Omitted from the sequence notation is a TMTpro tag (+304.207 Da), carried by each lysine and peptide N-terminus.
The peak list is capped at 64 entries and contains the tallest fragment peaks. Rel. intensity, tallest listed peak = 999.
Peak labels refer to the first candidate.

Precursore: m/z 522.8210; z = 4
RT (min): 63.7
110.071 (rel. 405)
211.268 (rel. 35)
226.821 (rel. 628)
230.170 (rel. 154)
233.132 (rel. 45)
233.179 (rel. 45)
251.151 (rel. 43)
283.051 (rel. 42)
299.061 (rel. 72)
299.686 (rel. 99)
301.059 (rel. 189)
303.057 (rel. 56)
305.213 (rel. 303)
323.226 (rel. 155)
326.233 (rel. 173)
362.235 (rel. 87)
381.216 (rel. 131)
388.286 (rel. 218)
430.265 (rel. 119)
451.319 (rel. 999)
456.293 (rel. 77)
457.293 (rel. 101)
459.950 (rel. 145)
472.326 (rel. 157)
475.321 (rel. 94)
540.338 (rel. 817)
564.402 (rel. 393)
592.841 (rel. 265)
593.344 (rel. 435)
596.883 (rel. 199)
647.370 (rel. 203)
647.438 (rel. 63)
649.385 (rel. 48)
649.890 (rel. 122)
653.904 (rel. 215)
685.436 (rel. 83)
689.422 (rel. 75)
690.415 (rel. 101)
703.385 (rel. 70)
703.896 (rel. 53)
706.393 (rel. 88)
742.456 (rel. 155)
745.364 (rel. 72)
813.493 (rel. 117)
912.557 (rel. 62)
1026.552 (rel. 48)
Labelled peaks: 451.319 -> y1+ | 564.402 -> y2+ | 362.235 -> b1+ | 475.321 -> b2+ | 647.370 -> b4+ | 540.338 -> b5++ | 596.883 -> b6++ | 653.904 -> b7++ | 689.422 -> b8++ | 647.438 -> y3-CH4SO+ | 305.213 -> cleaved tag
Interpretation: GIGDKINAM(ox)LK
Posterior probability: 99%
Modified residues: oxidation on M9
Monoisotopic mass: 2087.2594 Da
Bond coverage: 9 of 10
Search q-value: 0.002
Observed mass: 2087.255 Da

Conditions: Digestion was done with trypsin. Spectrometer: Orbitrap Fusion Lumos.